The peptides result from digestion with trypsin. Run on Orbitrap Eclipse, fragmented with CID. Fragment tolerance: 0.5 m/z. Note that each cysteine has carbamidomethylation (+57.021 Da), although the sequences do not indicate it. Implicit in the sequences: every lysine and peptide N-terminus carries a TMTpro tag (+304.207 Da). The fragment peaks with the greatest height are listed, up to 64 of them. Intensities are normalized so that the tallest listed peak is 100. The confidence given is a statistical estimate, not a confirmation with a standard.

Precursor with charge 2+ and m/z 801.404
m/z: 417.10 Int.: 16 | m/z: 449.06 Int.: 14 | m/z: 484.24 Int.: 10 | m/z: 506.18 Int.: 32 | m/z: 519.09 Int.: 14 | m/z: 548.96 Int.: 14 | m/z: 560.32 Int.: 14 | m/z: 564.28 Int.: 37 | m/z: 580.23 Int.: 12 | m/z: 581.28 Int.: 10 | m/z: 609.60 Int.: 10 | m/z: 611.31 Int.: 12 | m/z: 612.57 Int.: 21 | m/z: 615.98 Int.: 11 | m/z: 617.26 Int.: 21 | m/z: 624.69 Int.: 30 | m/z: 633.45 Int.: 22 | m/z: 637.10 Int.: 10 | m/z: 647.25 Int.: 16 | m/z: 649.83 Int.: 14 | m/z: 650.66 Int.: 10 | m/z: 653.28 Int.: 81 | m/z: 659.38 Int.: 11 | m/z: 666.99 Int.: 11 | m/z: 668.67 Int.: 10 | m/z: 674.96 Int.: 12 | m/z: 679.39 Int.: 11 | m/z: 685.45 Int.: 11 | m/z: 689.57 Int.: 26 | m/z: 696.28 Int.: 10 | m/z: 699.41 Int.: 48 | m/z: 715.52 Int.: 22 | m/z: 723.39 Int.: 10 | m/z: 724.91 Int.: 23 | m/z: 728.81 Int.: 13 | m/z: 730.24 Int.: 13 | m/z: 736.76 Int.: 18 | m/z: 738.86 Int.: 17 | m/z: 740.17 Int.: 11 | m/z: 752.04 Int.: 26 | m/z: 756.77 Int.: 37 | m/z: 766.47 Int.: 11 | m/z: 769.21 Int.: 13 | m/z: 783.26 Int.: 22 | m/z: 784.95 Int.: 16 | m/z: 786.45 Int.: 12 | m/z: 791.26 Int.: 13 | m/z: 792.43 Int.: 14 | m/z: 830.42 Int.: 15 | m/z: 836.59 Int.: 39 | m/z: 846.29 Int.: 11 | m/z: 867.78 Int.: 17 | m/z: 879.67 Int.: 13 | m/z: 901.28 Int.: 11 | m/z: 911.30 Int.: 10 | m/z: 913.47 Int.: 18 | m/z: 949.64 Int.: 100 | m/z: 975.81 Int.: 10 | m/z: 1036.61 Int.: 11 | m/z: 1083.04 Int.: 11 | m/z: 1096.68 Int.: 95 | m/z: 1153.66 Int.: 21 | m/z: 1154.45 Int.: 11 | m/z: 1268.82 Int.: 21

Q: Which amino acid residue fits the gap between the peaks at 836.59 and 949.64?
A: The spacing of 113.05 matches leucine or isoleucine (L/I), whose residue mass is 113.08.

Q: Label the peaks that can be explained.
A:
| m/z | ion |
|---|---|
| 949.64 | b6 |
| 1096.68 | b7 |
| 653.28 | y6 |
| 836.59 | b5 |
| 506.18 | y5 |
| 689.57 | b4 |
| 1268.82 | b9 |
| 1153.66 | b8 |
| 913.47 | y8 |
| 449.06 | y4 |
| 792.43 | p-H2O 2+ |
| 560.32 | b3 |
| 766.47 | y7 |

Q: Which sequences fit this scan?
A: ALAEFLFGDEDA (near certain, 99%)

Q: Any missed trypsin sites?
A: None present.